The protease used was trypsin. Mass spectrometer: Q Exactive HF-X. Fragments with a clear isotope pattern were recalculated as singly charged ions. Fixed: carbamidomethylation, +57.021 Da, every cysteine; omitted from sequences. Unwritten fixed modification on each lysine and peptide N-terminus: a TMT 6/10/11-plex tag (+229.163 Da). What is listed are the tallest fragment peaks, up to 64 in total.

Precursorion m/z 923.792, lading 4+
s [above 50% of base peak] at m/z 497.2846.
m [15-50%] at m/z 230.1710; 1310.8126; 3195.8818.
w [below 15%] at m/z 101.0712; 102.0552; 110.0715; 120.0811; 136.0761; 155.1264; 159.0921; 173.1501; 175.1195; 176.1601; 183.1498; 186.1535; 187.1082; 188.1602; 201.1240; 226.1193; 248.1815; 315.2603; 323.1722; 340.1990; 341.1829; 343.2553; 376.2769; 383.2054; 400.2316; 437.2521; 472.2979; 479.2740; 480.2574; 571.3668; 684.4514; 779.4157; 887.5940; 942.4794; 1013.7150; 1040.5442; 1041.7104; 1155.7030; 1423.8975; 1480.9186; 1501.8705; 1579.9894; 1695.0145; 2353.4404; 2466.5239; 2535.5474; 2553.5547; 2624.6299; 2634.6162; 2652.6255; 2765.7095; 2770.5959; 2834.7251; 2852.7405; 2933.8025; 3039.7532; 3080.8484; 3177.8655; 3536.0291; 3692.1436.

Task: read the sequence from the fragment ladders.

The uncharged mass of the precursor at m/z 923.792 (4+) is 3691.139 Da.

y ions: C-terminus first, starting mass water plus a proton (19.018):
y1 175.1195: +156.1017 = R
y3 400.2316: +225.1121 = a gap that may be P + Q (this step gives no order)
y4 497.2846: +97.0530 = P
y 1040.5442: +543.2596 = a stretch that the mass alone does not identify
Difference between MH+ and the last y ion: 2651.60 = a stretch that the mass alone does not identify

The b ions, taken from the N-terminus, build up from a proton (1.007):
b1 343.2553: +342.2480 = L/I with the terminal +229.16
b2 472.2979: +129.0426 = E
b3 571.3668: +99.0689 = V
b4 684.4514: +113.0846 = L/I
b5 1041.7104: +357.2590 = K(+229.16)
b 1310.8126: +269.1022 = a stretch that the mass alone does not identify
b 1423.8975: +113.0849 = L/I
b 1480.9186: +57.0211 = G
b 1579.9894: +99.0708 = V
b 1695.0145: +115.0251 = D
b 2353.4404: +658.4259 = a stretch that the mass alone does not identify
b 2466.5239: +113.0835 = L/I
b 2553.5547: +87.0308 = S
b 2652.6255: +99.0708 = V
b 2765.7095: +113.0840 = L/I
b 2852.7405: +87.0310 = S
b 3080.8484: +228.1079 = a gap that may be D + L/I, or E + V, or M + P (this step gives no order)
b 3195.8818: +115.0334 = D

Sequence with mass gaps: LEVLK(269.1022 Da)LGVD(658.4259 Da)LSVLS(228.1079 Da)DP(225.1121 Da)R. Leu and Ile weigh the same, so both are written L.

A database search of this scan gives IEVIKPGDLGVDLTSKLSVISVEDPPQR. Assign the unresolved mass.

269.1022: PGD, 269.101 by calculation
658.4259: LTSK(+229.16), 658.422 by calculation
228.1079: VE, 228.111 by calculation
225.1121: PQ, 225.111 by calculation
Peptide mass: 3691.138 Da (calculated).

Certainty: 99%
What each peak is: 175.1195 y1 | 400.2316 y3 | 497.2846 y4 | 1040.5442 y9 | 343.2553 b1 | 472.2979 b2 | 571.3668 b3 | 684.4514 b4 | 1041.7104 b5 | 1310.8126 b8 | 1423.8975 b9 | 1480.9186 b10 | 1579.9894 b11 | 1695.0145 b12 | 2353.4404 b16 | 2466.5239 b17 | 2553.5547 b18 | 2652.6255 b19 | 2765.7095 b20 | 2852.7405 b21 | 3080.8484 b23 | 3195.8818 b24 | 383.2054 y3-NH3 | 479.2740 y4-H2O | 480.2574 y4-NH3 | 2535.5474 b18-H2O | 2634.6162 b19-H2O | 2834.7251 b21-H2O | 2933.8025 b22-H2O | 3177.8655 b24-H2O | 315.2603 a1 | 1013.7150 a5 | 2624.6299 a19 | 3692.1436 precursor | 187.1082 int SV | 201.1240 int LS | 226.1193 int PQ | 323.1722 int PPQ | 101.0712 imm. Q | 102.0552 imm. E | 230.1710 tag ion